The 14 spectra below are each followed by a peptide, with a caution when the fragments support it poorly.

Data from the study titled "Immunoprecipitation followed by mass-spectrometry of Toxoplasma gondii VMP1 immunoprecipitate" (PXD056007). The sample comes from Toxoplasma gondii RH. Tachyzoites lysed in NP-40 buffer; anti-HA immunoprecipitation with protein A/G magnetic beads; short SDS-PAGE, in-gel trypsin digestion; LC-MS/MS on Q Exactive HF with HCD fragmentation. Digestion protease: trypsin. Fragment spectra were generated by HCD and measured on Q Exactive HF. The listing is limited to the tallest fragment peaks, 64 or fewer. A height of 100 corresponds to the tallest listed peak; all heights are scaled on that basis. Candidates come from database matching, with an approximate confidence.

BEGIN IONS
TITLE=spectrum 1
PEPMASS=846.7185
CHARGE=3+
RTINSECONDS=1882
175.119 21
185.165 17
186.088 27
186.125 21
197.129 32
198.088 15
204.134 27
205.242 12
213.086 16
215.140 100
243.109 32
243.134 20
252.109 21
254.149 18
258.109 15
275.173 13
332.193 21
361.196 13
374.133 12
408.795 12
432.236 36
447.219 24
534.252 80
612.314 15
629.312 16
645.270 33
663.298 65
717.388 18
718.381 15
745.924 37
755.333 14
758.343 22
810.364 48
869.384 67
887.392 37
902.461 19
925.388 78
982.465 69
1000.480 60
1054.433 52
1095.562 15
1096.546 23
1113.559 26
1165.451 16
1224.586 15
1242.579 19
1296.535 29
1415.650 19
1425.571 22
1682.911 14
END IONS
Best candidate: EIETYHNLLEGGQEDFESS(+27.99)GAGK (85%)
Taxon: Homo sapiens | Order not fixed by the main ion series: E1-I2, E3-N7, G11-Q13, G22-K23
Labelled peaks:
* 204.134 = y2
* 275.173 = y3
* 332.193 = y4
* 447.219 = y5
* 534.252 = y6
* 663.298 = y7
* 810.364 = y8
* 925.388 = y9
* 1054.433 = y10
* 1296.535 = y13
* 1425.571 = y14
* 243.134 = b2
* 887.392 = b7
* 1000.480 = b8
* 1113.559 = b9
* 186.125 = y2-H2O
* 755.333 = b6-H2O
* 869.384 = b7-H2O
* 982.465 = b8-H2O
* 1224.586 = b10-H2O
* 215.140 = a2
* 186.088 = internal GQ
* 243.109 = internal GGQ
* 252.109 = internal HN
* 258.109 = internal QE

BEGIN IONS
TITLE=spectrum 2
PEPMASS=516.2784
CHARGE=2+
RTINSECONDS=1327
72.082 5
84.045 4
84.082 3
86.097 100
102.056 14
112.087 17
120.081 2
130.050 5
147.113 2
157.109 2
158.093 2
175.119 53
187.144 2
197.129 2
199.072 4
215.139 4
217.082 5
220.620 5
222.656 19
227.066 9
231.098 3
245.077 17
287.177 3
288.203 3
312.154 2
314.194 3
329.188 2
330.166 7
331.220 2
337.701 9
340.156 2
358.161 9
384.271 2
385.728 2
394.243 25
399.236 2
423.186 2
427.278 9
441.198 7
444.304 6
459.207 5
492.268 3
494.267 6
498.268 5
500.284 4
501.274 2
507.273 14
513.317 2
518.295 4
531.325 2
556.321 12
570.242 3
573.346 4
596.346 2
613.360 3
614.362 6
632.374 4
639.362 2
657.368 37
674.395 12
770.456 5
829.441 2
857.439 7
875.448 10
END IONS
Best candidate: (+27.99)-SEITELRR (75%); or S(+27.99)EITELRR (15%)
Too few site-determining ions to place the modification firmly.
Taxon: Homo sapiens
Labelled peaks for the first candidate:
* 175.119 = y1
* 331.220 = y2
* 444.304 = y3
* 573.346 = y4
* 287.177 = y4 2+
* 674.395 = y5
* 337.701 = y5 2+
* 394.243 = y6 2+
* 245.077 = b2
* 358.161 = b3
* 459.207 = b4
* 857.439 = b7
* 157.109 = y1-H2O
* 158.093 = y1-NH3
* 314.194 = y2-NH3
* 427.278 = y3-NH3
* 556.321 = y4-NH3
* 657.368 = y5-NH3
* 329.188 = y5-NH3 2+
* 770.456 = y6-NH3
* 385.728 = y6-NH3 2+
* 227.066 = b2-H2O
* 441.198 = b4-H2O
* 570.242 = b5-H2O
* 217.082 = a2
* 330.166 = a3
* 829.441 = a7
* 507.273 = parent-H2O 2+
* 187.144 = internal IT-CO
* 197.129 = internal IT-H2O
* 215.139 = internal IT
* 231.098 = internal TE
* 399.236 = internal ELR
* 500.284 = internal TELR
* 84.045 = imm E-H2O
* 86.097 = imm L/I
* 102.056 = imm E
* 112.087 = imm R-NH3

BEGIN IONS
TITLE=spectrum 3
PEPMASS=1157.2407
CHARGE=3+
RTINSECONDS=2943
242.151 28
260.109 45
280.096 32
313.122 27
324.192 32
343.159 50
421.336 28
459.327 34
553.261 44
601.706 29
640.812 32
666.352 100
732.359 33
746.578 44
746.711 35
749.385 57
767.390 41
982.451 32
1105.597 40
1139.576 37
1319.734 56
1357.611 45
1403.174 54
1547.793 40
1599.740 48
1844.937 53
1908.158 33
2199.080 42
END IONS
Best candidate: QVLDN(-17.03)LTMEKSDLEMQYETLQEELM(+15.99)ALKK (20%); or Q(-17.03)VLDNLTMEKSDLEMQYETLQEELM(+15.99)ALKK (10%)
Too few site-determining ions to place the modification firmly.
Labelled peaks for the first candidate:
* 459.327 = y4
* 1105.597 = y9
* 1319.734 = y11
* 553.261 = b5
* 666.352 = b6
* 767.390 = b7
* 1357.611 = b12
* 1599.740 = b14
* 324.192 = b3-NH3
* 749.385 = b7-H2O
* 242.151 = internal LQ

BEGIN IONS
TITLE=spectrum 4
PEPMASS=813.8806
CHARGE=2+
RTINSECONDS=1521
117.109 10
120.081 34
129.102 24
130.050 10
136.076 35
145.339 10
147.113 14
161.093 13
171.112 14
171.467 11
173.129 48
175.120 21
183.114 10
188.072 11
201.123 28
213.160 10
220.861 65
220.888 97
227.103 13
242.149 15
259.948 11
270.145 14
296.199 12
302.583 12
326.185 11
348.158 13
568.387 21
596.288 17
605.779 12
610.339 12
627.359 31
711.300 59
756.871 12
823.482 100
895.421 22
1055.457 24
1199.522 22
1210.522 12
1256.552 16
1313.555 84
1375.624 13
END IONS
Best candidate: ISIGGGSC(+57.02)AIS(+27.99)GGYGSR (85%); or ISIGGGSC(+57.02)AISGGYGS(+27.99)R (5%)
Too few site-determining ions to place the modification firmly.
Order not fixed by the main ion series: I1-S2, G6-S7, A9-I10, G12-S16
Labelled peaks for the first candidate:
* 175.120 = y1
* 596.288 = y6
* 711.300 = y7
* 895.421 = y9
* 1055.457 = y10
* 1199.522 = y12
* 1256.552 = y13
* 1313.555 = y14
* 201.123 = b2
* 183.114 = b2-H2O
* 296.199 = b3-H2O
* 173.129 = a2
* 136.076 = imm Y

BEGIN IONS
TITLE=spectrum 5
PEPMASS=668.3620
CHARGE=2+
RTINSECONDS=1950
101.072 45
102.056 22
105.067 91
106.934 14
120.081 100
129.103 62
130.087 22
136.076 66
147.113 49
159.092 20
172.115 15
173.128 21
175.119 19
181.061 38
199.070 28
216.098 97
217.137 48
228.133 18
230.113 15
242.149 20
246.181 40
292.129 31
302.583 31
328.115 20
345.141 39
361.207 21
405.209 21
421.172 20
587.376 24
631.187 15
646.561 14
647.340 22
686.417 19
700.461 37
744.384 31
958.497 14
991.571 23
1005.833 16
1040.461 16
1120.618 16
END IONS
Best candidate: SQEYQILLDVK (99%)
Taxon: Homo sapiens | Specificity: one end was not made by the enzyme | Order not fixed by the main ion series: S1-Q2, Y4-Q5
Labelled peaks:
* 147.113 = y1
* 246.181 = y2
* 361.207 = y3
* 587.376 = y5
* 700.461 = y6
* 1120.618 = y9
* 216.098 = b2
* 345.141 = b3
* 129.103 = y1-H2O
* 130.087 = y1-NH3
* 199.070 = b2-NH3
* 328.115 = b3-NH3
* 958.497 = b8-NH3
* 421.172 = internal QEY
* 101.072 = imm Q
* 102.056 = imm E
* 136.076 = imm Y

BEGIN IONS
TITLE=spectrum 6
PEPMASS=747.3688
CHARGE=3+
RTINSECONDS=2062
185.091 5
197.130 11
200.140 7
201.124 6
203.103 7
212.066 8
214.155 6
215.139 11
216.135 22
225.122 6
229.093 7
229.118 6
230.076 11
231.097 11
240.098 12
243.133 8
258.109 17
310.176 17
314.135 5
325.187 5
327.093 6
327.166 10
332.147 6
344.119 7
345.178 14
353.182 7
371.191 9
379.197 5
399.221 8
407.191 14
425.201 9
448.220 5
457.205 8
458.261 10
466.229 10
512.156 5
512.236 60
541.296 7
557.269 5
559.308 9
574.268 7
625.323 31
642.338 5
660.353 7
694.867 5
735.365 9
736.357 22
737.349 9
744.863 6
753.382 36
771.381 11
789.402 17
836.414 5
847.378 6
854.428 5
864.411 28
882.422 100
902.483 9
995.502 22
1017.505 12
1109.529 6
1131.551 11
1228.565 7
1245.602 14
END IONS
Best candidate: SKELTTEIDNNIEQISS(+27.99)YK (80%); or SKELTTEIDNNIEQIS(+27.99)SYK (10%)
Too few site-determining ions to place the modification firmly.
Taxon: Homo sapiens
Labelled peaks for the first candidate:
* 310.176 = y2
* 425.201 = y3
* 512.236 = y4
* 625.323 = y5
* 753.382 = y6
* 882.422 = y7
* 995.502 = y8
* 1109.529 = y9
* 216.135 = b2
* 345.178 = b3
* 458.261 = b4
* 559.308 = b5
* 660.353 = b6
* 789.402 = b7
* 902.483 = b8
* 1017.505 = b9
* 1131.551 = b10
* 1245.602 = b11
* 407.191 = y3-H2O
* 735.365 = y6-H2O
* 736.357 = y6-NH3
* 864.411 = y7-H2O
* 327.166 = b3-H2O
* 541.296 = b5-H2O
* 642.338 = b6-H2O
* 771.381 = b7-H2O
* 557.269 = b10-H2O 2+
* 1228.565 = b11-NH3
* 185.091 = internal TT-H2O
* 197.130 = internal LT-H2O
* 201.124 = internal IS
* 203.103 = internal TT
* 215.139 = internal LT
* 225.122 = internal EL-H2O
* 229.093 = internal NN
* 229.118 = internal ID
* 230.076 = internal DN
* 231.097 = internal TE
* 240.098 = internal EQ-H2O
* 243.133 = internal EL
* 258.109 = internal EQ
* 314.135 = internal TTE-H2O
* 332.147 = internal TTE
* 344.119 = internal DNN
* 353.182 = internal IEQ-H2O
* 371.191 = internal IEQ
* 457.205 = internal IDNN

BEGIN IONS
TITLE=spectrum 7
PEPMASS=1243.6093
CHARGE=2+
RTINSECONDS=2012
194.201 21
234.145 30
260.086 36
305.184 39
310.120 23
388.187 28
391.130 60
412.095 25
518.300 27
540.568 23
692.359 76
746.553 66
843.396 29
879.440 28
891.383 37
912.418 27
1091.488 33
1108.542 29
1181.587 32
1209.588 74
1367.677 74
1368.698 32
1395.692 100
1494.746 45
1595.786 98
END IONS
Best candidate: MSGDLSSNVTVSVTS(+27.99)STISSNVASK (15%); or MSGDLSSNVTVSVTSS(+27.99)TISSNVASK (15%); or MSGDLSSNVTVSVTSST(+27.99)ISSNVASK (10%)
Too few site-determining ions to place the modification firmly.
Labelled peaks for the first candidate:
* 234.145 = y2
* 305.184 = y3
* 518.300 = y5
* 692.359 = y7
* 1108.542 = y11
* 1209.588 = y12
* 1395.692 = y14
* 1494.746 = y15
* 1595.786 = y16
* 391.130 = b4
* 891.383 = b9
* 1091.488 = b11
* 260.086 = internal SGD

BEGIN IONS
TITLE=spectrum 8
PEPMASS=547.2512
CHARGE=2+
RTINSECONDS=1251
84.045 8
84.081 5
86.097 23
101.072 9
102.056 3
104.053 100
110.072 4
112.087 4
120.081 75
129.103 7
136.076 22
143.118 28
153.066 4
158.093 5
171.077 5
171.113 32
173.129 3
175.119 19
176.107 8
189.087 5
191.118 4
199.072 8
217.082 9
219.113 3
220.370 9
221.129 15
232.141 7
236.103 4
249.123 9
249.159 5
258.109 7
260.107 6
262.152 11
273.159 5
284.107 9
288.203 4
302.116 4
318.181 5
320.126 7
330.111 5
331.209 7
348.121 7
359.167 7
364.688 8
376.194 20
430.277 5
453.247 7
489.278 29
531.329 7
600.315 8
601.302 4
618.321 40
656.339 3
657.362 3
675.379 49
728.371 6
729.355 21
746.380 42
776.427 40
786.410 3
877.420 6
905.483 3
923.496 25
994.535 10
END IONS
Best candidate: (+27.99)-STMQELNSR (60%); or S(+27.99)TMQELNSR (15%); or ST(+27.99)MQELNSR (15%)
Too few site-determining ions to place the modification firmly.
Taxon: Homo sapiens
Labelled peaks for the first candidate:
* 175.119 = y1
* 262.152 = y2
* 376.194 = y3
* 489.278 = y4
* 618.321 = y5
* 746.380 = y6
* 877.420 = y7
* 217.082 = b2
* 348.121 = b3
* 158.093 = y1-NH3
* 359.167 = y3-NH3
* 600.315 = y5-H2O
* 728.371 = y6-H2O
* 729.355 = y6-NH3
* 364.688 = y6-H2O 2+
* 199.072 = b2-H2O
* 330.111 = b3-H2O
* 189.087 = a2
* 320.126 = a3
* 258.109 = internal QE
* 260.107 = internal MQ
* 84.045 = imm E-H2O
* 86.097 = imm L/I
* 101.072 = imm Q
* 102.056 = imm E
* 104.053 = imm M
* 112.087 = imm R-NH3

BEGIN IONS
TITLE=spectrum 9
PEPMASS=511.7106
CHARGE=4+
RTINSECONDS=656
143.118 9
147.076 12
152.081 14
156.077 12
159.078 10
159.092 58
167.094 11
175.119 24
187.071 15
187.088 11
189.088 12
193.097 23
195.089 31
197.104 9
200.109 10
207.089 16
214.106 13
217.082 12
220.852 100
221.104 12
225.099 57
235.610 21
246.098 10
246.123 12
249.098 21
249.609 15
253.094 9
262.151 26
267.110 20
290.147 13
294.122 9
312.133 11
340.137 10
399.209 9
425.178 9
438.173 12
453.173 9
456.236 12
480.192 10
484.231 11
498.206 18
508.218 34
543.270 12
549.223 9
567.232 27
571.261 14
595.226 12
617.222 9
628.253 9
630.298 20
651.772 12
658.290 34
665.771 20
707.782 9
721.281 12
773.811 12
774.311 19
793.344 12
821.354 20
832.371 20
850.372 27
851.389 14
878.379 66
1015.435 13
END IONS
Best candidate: HSSWSEGEEHGYSS(+27.99)GHSR (60%); or HSSWSEGEEHGYS(+27.99)SGHSR (25%)
Too few site-determining ions to place the modification firmly.
Taxon: Homo sapiens
Labelled peaks for the first candidate:
* 175.119 = y1
* 262.151 = y2
* 399.209 = y3
* 200.109 = y3 2+
* 456.236 = y4
* 571.261 = y5
* 658.290 = y6
* 821.354 = y7
* 878.379 = y8
* 1015.435 = y9
* 508.218 = y9 2+
* 425.178 = y11 3+
* 665.771 = y12 2+
* 773.811 = y14 2+
* 225.099 = b2
* 312.133 = b3
* 498.206 = b4
* 249.609 = b4 2+
* 628.253 = y11-H2O 2+
* 721.281 = y13-H2O 2+
* 207.089 = b2-H2O
* 294.122 = b3-H2O
* 480.192 = b4-H2O
* 567.232 = b5-H2O
* 197.104 = a2
* 159.078 = internal EG-CO
* 167.094 = internal HG-CO
* 187.071 = internal EG
* 189.088 = internal SE-CO
* 195.089 = internal HG
* 217.082 = internal SE
* 249.098 = internal EH-H2O
* 267.110 = internal EH
* 453.173 = internal GEEH
* 159.092 = imm W
* 774.311 = y14 2+ 13C

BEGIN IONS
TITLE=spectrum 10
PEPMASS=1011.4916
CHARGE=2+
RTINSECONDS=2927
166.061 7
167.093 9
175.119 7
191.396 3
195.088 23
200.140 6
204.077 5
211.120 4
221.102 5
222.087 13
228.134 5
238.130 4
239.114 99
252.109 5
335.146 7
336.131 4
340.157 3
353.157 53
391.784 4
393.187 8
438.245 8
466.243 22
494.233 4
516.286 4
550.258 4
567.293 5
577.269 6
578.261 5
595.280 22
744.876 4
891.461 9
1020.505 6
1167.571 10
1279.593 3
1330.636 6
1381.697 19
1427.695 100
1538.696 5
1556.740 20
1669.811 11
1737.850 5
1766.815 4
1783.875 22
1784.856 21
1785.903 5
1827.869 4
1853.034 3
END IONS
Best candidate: THNLEPYFES(+27.99)FINNLR (85%)
Taxon: Homo sapiens | Order not fixed by the main ion series: T1-H2, S10-I12, N13-L15
Labelled peaks:
* 175.119 = y1
* 516.286 = y4
* 891.461 = y7
* 1020.505 = y8
* 1167.571 = y9
* 1330.636 = y10
* 1427.695 = y11
* 1556.740 = y12
* 1669.811 = y13
* 1783.875 = y14
* 239.114 = b2
* 353.157 = b3
* 466.243 = b4
* 595.280 = b5
* 1766.815 = y14-NH3
* 221.102 = b2-H2O
* 335.146 = b3-H2O
* 336.131 = b3-NH3
* 577.269 = b5-H2O
* 578.261 = b5-NH3
* 211.120 = a2
* 438.245 = a4
* 200.140 = internal NL-CO
* 228.134 = internal NL
* 252.109 = internal HN
* 494.233 = internal HNLE

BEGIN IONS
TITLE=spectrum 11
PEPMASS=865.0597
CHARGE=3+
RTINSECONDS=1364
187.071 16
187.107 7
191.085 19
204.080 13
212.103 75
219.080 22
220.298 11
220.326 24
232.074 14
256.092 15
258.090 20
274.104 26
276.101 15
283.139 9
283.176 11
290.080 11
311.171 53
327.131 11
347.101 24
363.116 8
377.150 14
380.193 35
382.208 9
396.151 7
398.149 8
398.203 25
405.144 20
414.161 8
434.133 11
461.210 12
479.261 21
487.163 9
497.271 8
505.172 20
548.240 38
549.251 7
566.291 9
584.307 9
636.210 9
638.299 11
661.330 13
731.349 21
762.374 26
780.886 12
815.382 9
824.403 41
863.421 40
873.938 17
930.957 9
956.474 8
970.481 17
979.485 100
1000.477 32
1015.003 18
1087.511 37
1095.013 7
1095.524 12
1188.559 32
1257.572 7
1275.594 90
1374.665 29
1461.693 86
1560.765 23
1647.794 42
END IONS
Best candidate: MSGEC(+57.02)APNVSVSVSTSHTTISGGGS(+27.99)R (80%)
Labelled peaks:
* 461.210 = y5
* 548.240 = y6
* 661.330 = y7
* 762.374 = y8
* 863.421 = y9
* 1000.477 = y10
* 1087.511 = y11
* 1188.559 = y12
* 1275.594 = y13
* 638.299 = y13 2+
* 1374.665 = y14
* 1461.693 = y15
* 731.349 = y15 2+
* 1560.765 = y16
* 780.886 = y16 2+
* 1647.794 = y17
* 824.403 = y17 2+
* 873.938 = y18 2+
* 930.957 = y19 2+
* 979.485 = y20 2+
* 1015.003 = y21 2+
* 1095.013 = y22 2+
* 219.080 = b2
* 276.101 = b3
* 405.144 = b4
* 636.210 = b6
* 1257.572 = y13-H2O
* 970.481 = y20-H2O 2+
* 258.090 = b3-H2O
* 191.085 = a2
* 377.150 = a4
* 187.071 = internal GE
* 187.107 = internal VS
* 204.080 = internal C(+57.02)A-CO
* 212.103 = internal PN
* 232.074 = internal C(+57.02)A
* 256.092 = internal SGE-H2O
* 274.104 = internal SGE
* 283.139 = internal APN
* 290.080 = internal EC(+57.02)
* 311.171 = internal PNV
* 347.101 = internal GEC(+57.02)
* 382.208 = internal APNV
* 398.203 = internal PNVS
* 434.133 = internal SGEC(+57.02)
* 497.271 = internal PNVSV
* 584.307 = internal PNVSVS

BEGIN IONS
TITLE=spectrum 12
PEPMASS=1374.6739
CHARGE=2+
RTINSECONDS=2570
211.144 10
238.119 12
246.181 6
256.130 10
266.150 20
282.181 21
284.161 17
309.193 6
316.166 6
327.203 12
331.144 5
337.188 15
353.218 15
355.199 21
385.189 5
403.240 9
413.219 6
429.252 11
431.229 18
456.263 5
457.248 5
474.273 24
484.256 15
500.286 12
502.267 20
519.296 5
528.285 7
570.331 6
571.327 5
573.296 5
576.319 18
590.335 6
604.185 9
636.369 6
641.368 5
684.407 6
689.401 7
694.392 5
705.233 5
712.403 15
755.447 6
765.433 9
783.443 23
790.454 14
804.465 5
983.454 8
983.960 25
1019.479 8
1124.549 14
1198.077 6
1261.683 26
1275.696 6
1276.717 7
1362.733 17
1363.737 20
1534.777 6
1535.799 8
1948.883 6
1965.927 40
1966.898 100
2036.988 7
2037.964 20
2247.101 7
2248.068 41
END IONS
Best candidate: APSVFPLAPC(+57.02)C(+71.04)GDTPSSTVTLGC(+57.02)LVK (75%)
Labelled peaks:
* 246.181 = y2
* 519.296 = y4
* 576.319 = y5
* 689.401 = y6
* 790.454 = y7
* 1261.683 = y12
* 1362.733 = y13
* 1534.777 = y15
* 1965.927 = y18
* 983.454 = y18 2+
* 2247.101 = y21
* 256.130 = b3
* 355.199 = b4
* 502.267 = b5
* 712.403 = b7
* 783.443 = b8
* 1948.883 = y18-NH3
* 238.119 = b3-H2O
* 337.188 = b4-H2O
* 484.256 = b5-H2O
* 694.392 = b7-H2O
* 765.433 = b8-H2O
* 327.203 = a4
* 474.273 = a5
* 684.407 = a7
* 755.447 = a8
* 266.150 = internal PSV-H2O
* 282.181 = internal PLA
* 284.161 = internal PSV
* 331.144 = internal LGC(+57.02)
* 429.252 = internal FPLA
* 431.229 = internal PSVF
* 528.285 = internal PSVFP
* 604.185 = internal PC(+57.02)C(+71.04)GD
* 641.368 = internal PSVFPL
* 705.233 = internal PC(+57.02)C(+71.04)GDT
* 1363.737 = y13 13C

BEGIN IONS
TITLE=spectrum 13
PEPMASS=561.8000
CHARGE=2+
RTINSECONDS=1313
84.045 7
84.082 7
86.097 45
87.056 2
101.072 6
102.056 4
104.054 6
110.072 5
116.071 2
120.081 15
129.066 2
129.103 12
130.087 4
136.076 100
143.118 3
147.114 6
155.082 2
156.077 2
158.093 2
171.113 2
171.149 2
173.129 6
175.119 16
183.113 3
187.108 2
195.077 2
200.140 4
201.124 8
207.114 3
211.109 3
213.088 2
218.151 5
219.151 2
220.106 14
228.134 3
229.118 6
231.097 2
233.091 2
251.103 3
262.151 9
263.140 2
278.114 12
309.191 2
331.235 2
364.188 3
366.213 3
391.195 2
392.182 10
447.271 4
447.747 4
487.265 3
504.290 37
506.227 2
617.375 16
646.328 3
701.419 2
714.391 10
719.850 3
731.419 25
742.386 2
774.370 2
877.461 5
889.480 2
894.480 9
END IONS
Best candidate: (+27.99)-SLYNLGGSKR (75%); or S(+27.99)LYNLGGSKR (15%)
Too few site-determining ions to place the modification firmly.
Taxon: Homo sapiens
Labelled peaks for the first candidate:
* 175.119 = y1
* 447.271 = y4
* 504.290 = y5
* 617.375 = y6
* 309.191 = y6 2+
* 731.419 = y7
* 366.213 = y7 2+
* 894.480 = y8
* 447.747 = y8 2+
* 229.118 = b2
* 392.182 = b3
* 506.227 = b4
* 158.093 = y1-NH3
* 487.265 = y5-NH3
* 714.391 = y7-NH3
* 877.461 = y8-NH3
* 211.109 = b2-H2O
* 201.124 = a2
* 364.188 = a3
* 143.118 = internal LG-CO
* 171.113 = internal LG
* 200.140 = internal NL-CO
* 228.134 = internal NL
* 278.114 = internal YN
* 84.082 = imm K-NH3
* 86.097 = imm L/I
* 87.056 = imm N
* 136.076 = imm Y

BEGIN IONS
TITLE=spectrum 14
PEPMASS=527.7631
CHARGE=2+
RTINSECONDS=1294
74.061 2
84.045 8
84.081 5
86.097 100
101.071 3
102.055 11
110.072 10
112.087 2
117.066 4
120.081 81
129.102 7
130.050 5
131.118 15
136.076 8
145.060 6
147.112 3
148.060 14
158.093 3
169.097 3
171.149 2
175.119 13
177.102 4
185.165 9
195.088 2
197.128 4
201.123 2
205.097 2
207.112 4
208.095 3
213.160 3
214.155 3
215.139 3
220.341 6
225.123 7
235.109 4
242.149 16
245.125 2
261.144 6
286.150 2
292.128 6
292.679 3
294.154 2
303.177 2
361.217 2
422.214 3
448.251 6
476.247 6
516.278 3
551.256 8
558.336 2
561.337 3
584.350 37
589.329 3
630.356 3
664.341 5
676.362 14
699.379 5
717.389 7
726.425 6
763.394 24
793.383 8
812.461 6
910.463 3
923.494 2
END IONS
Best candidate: SGFSS(+27.99)ISVSR (50%); or SGFSSIS(+27.99)VSR (35%)
Too few site-determining ions to place the modification firmly.
Taxon: Homo sapiens
Labelled peaks for the first candidate:
* 175.119 = y1
* 361.217 = y3
* 448.251 = y4
* 561.337 = y5
* 676.362 = y6
* 763.394 = y7
* 910.463 = y8
* 145.060 = b2
* 292.128 = b3
* 158.093 = y1-NH3
* 245.125 = y2-NH3
* 117.066 = a2
* 177.102 = internal GF-CO
* 201.123 = internal IS
* 205.097 = internal GF
* 207.112 = internal FS-CO
* 235.109 = internal FS
* 86.097 = imm L/I
* 112.087 = imm R-NH3
* 120.081 = imm F